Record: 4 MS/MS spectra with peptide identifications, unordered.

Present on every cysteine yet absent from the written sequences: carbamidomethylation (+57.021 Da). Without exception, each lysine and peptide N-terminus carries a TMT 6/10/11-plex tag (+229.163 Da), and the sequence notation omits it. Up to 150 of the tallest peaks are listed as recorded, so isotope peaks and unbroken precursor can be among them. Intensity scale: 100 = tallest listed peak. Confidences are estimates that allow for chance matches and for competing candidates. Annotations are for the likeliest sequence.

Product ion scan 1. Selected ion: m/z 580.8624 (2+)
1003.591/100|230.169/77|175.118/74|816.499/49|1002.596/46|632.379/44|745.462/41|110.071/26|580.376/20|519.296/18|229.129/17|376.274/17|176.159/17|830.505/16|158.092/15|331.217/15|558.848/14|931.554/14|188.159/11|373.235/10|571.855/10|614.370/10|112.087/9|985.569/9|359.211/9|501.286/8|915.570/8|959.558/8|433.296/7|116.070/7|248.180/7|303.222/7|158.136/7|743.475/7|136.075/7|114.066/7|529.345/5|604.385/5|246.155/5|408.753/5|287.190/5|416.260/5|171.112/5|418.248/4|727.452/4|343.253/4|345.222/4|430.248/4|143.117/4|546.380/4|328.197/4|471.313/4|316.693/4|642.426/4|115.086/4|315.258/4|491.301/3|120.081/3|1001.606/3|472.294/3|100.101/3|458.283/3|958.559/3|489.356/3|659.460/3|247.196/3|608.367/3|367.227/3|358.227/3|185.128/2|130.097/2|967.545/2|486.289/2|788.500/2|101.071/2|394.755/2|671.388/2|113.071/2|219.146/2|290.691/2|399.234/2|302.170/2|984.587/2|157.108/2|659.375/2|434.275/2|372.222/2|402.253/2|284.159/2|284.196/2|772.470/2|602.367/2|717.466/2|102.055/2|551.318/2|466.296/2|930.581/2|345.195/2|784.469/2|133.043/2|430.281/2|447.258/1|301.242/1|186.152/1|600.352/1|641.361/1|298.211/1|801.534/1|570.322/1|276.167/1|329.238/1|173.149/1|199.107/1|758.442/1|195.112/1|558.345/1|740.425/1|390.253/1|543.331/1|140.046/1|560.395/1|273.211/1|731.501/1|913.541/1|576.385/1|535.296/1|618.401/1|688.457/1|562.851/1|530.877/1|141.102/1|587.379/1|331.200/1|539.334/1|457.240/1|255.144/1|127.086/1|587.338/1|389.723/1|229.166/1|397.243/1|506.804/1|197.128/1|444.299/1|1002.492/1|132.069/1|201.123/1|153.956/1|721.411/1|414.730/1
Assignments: 175.118 is y1; 246.155 is y2; 345.222 is y3; 416.260 is y4; 529.345 is y5; 642.426 is y6; 743.475 is y7; 830.505 is y8; 331.217 is b1; 418.248 is b2; 519.296 is b3; 632.379 is b4; 745.462 is b5; 816.499 is b6; 915.570 is b7; 157.108 is y1-H2O; 158.092 is y1-NH3; 229.129 is y2-NH3; 328.197 is y3-NH3; 399.234 is y4-NH3; 501.286 is b3-H2O; 614.370 is b4-H2O; 727.452 is b5-H2O; 303.222 is a1; 390.253 is a2; 491.301 is a3; 604.385 is a4; 717.466 is a5; 788.500 is a6; 571.855 is parent-H2O 2+; 143.117 is int AV-CO; 171.112 is int AV; 185.128 is int LA; 284.159 is int STI-H2O; 284.196 is int LAV; 298.211 is int ILA; 302.170 is int STI; 112.087 is immonium R-NH3; 230.169 is tag ion
Top hit: TSTILAVAR
Certainty: 99%
Precursor error: -2.2 ppm; Backbone bonds with an ion: 8 of 8; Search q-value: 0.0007; From protein: Replication factor C subunit 4 (NEMVEDRAFT_v1g166761, A7S5R5); Residues: 78-86; Protein's organism: Nematostella vectensis; Residues whose order the peaks leave open: none

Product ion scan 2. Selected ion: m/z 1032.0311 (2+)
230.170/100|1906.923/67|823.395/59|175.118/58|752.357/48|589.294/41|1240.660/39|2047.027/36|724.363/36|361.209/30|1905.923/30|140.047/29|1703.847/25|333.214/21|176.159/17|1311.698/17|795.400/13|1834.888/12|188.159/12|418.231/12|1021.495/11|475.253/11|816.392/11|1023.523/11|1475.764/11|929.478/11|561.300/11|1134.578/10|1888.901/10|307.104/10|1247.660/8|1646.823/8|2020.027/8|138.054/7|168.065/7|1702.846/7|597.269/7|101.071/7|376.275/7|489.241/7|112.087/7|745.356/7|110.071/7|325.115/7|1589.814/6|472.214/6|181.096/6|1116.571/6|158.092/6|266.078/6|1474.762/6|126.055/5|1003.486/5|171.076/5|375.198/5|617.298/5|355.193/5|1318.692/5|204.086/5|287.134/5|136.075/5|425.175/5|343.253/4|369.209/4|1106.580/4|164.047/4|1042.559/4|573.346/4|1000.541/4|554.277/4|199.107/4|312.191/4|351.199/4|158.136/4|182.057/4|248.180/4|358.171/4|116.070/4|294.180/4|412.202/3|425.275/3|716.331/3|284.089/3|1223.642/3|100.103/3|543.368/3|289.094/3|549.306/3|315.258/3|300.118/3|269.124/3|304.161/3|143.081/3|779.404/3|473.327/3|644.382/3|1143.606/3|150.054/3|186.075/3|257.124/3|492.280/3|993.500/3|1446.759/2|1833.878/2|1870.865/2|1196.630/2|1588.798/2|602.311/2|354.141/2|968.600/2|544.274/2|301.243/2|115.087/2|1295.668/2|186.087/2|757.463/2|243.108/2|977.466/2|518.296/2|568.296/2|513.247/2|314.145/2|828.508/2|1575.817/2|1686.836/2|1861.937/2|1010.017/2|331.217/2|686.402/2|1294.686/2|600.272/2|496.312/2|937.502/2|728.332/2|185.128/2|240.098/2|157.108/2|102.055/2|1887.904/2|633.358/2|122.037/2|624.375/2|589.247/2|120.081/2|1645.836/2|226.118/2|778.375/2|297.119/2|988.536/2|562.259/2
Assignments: 175.118 is y1; 304.161 is y2; 375.198 is y3; 489.241 is y4; 617.298 is y5; 745.356 is y6; 816.392 is y7; 929.478 is y8; 1042.559 is y9; 1143.606 is y10; 1240.660 is y11; 1311.698 is y12; 1474.762 is y13; 1588.798 is y14; 1645.836 is y15; 1702.846 is y16; 361.209 is b1; 418.231 is b2; 475.253 is b3; 589.294 is b4; 752.357 is b5; 823.395 is b6; 1021.495 is b8; 1134.578 is b9; 1247.660 is b10; 1318.692 is b11; 1446.759 is b12; 157.108 is y1-H2O; 158.092 is y1-NH3; 287.134 is y2-NH3; 358.171 is y3-NH3; 472.214 is y4-NH3; 600.272 is y5-NH3; 728.332 is y6-NH3; 1223.642 is y11-NH3; 1003.486 is b8-H2O; 1116.571 is b9-H2O; 333.214 is a1; 561.300 is a4; 724.363 is a5; 795.400 is a6; 993.500 is a8; 1106.580 is a9; 1023.523 is parent-NH3 2+; 181.096 is int PT-H2O; 185.128 is int LA; 186.087 is int NA; 199.107 is int PT; 243.108 is int QN; 257.124 is int QQ; 294.180 is int PTI-H2O; 312.191 is int PTI; 314.145 is int QNA; 425.275 is int PTIL; 496.312 is int PTILA; 101.071 is immonium Q; 102.055 is immonium E; 112.087 is immonium R-NH3; 136.075 is immonium Y; 230.170 is tag ion
Top hit: MGGNYAPTILAQQNAER
Certainty: 99%
Precursor error: +0.4 ppm; Backbone bonds with an ion: 16 of 16; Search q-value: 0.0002; From protein: Branched-chain-amino-acid aminotransferase (v1g246094, A7SLW1); Residues: 241-257; Protein's organism: Nematostella vectensis; Residues whose order the peaks leave open: none

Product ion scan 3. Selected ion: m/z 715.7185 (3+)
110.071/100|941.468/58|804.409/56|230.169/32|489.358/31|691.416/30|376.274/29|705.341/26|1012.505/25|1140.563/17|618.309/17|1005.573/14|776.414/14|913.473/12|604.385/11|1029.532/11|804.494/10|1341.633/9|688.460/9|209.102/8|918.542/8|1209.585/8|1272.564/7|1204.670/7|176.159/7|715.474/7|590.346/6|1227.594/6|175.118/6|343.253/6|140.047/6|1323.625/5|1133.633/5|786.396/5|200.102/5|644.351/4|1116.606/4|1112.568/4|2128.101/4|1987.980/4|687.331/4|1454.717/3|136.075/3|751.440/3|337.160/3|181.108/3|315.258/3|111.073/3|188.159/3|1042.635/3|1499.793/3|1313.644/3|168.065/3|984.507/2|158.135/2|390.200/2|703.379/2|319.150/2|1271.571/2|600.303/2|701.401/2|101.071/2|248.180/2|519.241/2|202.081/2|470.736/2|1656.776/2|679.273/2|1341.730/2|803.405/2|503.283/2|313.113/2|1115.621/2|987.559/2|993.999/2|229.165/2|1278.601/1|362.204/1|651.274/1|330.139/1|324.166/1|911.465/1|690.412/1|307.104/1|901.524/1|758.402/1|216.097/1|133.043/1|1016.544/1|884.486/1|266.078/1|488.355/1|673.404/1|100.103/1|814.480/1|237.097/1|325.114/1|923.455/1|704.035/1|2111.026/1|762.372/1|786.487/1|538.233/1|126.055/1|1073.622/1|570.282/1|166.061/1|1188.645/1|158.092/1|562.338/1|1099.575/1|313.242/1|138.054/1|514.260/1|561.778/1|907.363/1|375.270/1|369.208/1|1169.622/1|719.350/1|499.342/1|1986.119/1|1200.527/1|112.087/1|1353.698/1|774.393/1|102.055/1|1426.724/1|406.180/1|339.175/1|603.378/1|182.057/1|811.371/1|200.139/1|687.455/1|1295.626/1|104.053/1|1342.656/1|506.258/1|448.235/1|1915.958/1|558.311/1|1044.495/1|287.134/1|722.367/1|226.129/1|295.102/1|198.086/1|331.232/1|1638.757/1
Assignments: 376.274 is y1; 489.358 is y2; 604.385 is y3; 691.416 is y4; 804.494 is y5; 918.542 is y6; 1005.573 is y7; 1133.633 is y8; 1204.670 is y9; 1341.730 is y10; 343.253 is b1; 503.283 is b2; 618.309 is b3; 705.341 is b4; 804.409 is b5; 941.468 is b6; 1012.505 is b7; 1140.563 is b8; 1227.594 is b9; 1341.633 is b10; 1454.717 is b11; 1656.776 is b13; 673.404 is y4-H2O; 786.487 is y5-H2O; 901.524 is y6-NH3; 987.559 is y7-H2O; 1115.621 is y8-H2O; 1116.606 is y8-NH3; 558.311 is y8-H2O 2+; 600.303 is b3-H2O; 687.331 is b4-H2O; 786.396 is b5-H2O; 923.455 is b6-H2O; 561.778 is b8-H2O 2+; 1209.585 is b9-H2O; 1323.625 is b10-H2O; 719.350 is b11-NH3 2+; 762.372 is b12-H2O 2+; 1638.757 is b13-H2O; 315.258 is a1; 776.414 is a5; 913.473 is a6; 984.507 is a7; 1112.568 is a8; 1313.644 is a10; 1426.724 is a11; 181.108 is int HA-CO; 198.086 is int QS-H2O; 200.102 is int AQ; 202.081 is int SN; 209.102 is int HA; 216.097 is int QS; 287.134 is int AQS; 324.166 is int SVH; 330.139 is int QSN; 337.160 is int HAQ; 101.071 is immonium Q; 110.071 is immonium H; 133.043 is immonium C(cam); 230.169 is tag ion; 111.073 is immonium H iso1
Top hit: LCDSVHAQSNLSDIK
Certainty: 99%
Precursor error: +1.6 ppm; Backbone bonds with an ion: 14 of 14; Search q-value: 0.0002; From protein: Uncharacterized protein (NEMVEDRAFT_v1g210724, A7SDT8); Residues: 89-103; Protein's organism: Nematostella vectensis; Residues whose order the peaks leave open: none

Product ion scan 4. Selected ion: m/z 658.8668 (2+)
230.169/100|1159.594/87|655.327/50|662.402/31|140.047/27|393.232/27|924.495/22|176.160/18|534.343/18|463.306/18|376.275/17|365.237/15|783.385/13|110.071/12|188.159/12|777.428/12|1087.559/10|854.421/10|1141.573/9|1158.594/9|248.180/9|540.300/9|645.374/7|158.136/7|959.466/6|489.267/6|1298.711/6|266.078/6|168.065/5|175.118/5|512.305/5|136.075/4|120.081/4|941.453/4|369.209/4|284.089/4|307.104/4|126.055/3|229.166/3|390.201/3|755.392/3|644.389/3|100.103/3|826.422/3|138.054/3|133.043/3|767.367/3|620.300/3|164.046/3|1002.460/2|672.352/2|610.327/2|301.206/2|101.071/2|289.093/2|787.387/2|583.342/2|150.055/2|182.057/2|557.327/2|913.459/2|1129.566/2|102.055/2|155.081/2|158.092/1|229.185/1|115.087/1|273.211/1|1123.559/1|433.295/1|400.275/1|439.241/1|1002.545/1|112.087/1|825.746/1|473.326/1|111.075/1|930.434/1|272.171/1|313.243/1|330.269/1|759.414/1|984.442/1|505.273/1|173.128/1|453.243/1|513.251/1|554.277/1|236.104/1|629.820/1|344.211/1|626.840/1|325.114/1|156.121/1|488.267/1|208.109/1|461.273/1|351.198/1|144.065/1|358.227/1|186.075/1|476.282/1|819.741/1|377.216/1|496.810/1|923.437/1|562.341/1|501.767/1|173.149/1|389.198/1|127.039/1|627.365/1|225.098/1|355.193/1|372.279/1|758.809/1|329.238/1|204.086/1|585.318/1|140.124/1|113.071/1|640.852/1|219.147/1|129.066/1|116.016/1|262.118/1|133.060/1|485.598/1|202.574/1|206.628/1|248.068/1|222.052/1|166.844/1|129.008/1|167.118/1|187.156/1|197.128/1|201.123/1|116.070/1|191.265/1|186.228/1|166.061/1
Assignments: 376.275 is y1; 463.306 is y2; 534.343 is y3; 662.402 is y4; 777.428 is y5; 924.495 is y6; 393.232 is b1; 540.300 is b2; 655.327 is b3; 783.385 is b4; 854.421 is b5; 941.453 is b6; 644.389 is y4-H2O; 645.374 is y4-NH3; 759.414 is y5-H2O; 923.437 is b6-H2O; 365.237 is a1; 512.305 is a2; 755.392 is a4; 826.422 is a5; 913.459 is a6; 101.071 is immonium Q; 120.081 is immonium F; 136.075 is immonium Y; 230.169 is tag ion
Top hit: YFDQASK
Certainty: 99%
Precursor error: +0.9 ppm; Backbone bonds with an ion: 6 of 6; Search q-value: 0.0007; Residues whose order the peaks leave open: none

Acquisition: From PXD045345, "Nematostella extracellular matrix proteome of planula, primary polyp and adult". The sample is from Nematostella vectensis. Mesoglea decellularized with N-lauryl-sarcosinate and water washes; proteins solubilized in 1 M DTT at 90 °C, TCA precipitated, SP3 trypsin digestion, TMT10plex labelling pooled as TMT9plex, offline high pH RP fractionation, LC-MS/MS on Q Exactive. Digestion was done with trypsin. The mass spectrometer used for acquisition was Q Exactive.